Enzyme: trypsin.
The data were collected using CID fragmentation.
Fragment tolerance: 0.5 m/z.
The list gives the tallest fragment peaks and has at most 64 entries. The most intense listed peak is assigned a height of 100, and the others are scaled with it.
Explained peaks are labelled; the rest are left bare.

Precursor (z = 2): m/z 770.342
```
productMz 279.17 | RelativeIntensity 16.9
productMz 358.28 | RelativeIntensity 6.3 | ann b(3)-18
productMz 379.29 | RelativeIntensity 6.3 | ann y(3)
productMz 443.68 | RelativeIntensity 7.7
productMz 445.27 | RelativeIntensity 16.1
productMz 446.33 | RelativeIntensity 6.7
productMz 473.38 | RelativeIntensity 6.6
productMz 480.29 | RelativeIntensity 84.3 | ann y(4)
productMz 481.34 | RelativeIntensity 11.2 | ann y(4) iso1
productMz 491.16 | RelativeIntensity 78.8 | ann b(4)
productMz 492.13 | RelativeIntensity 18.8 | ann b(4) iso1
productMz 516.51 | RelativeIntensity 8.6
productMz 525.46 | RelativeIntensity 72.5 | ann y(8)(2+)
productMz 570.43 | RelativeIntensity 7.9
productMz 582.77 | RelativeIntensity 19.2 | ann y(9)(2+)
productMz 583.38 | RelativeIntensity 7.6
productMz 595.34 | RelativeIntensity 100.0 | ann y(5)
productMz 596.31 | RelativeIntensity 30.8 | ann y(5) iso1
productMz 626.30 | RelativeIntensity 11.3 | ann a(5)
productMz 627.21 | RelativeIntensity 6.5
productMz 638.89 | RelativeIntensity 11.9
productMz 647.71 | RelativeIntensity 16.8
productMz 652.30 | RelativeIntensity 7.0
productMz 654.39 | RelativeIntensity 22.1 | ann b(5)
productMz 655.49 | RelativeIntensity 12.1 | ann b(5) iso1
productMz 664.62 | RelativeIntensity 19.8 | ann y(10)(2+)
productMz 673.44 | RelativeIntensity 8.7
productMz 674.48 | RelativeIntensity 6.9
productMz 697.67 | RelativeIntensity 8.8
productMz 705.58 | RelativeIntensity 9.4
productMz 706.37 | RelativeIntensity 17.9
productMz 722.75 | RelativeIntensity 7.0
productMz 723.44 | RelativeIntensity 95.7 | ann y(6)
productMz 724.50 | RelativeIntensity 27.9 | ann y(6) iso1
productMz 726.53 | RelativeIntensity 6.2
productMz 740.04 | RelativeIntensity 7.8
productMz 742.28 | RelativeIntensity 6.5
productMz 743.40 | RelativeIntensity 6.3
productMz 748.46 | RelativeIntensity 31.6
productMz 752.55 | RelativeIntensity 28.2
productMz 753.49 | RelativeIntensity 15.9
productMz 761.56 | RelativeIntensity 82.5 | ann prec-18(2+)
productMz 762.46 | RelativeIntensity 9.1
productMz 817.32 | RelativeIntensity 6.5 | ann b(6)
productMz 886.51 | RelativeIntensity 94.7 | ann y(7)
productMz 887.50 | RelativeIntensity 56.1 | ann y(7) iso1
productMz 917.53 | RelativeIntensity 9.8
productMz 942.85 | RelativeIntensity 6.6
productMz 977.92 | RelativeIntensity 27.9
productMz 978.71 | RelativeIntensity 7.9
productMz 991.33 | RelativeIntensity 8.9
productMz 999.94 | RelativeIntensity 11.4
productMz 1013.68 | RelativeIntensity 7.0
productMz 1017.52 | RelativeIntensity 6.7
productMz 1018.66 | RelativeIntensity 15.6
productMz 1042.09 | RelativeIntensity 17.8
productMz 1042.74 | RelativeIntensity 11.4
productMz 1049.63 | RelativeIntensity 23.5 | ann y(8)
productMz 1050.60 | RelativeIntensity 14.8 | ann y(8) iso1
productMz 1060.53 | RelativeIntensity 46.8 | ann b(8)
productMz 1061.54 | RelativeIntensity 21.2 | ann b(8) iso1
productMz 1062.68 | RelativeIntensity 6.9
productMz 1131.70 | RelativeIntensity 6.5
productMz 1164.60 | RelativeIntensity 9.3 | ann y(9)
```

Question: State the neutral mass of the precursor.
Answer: Multiplying (m/z − 1.00728) by 2 gives a neutral mass of 1538.669 Da.

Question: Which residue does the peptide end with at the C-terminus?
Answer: R = arginine.

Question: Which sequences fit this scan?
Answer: [Gln->pyro-Glu]-QTYDYYKDTFGR
Reliability: 0.99

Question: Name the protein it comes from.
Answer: Neutral metalloproteinase (aur, A0A0H3KFC0), residues 284 to 295.

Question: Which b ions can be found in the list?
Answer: b4, b5, b6 and b8.

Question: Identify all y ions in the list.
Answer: y3, y4, y5, y6, y7, y8, y9 and y10.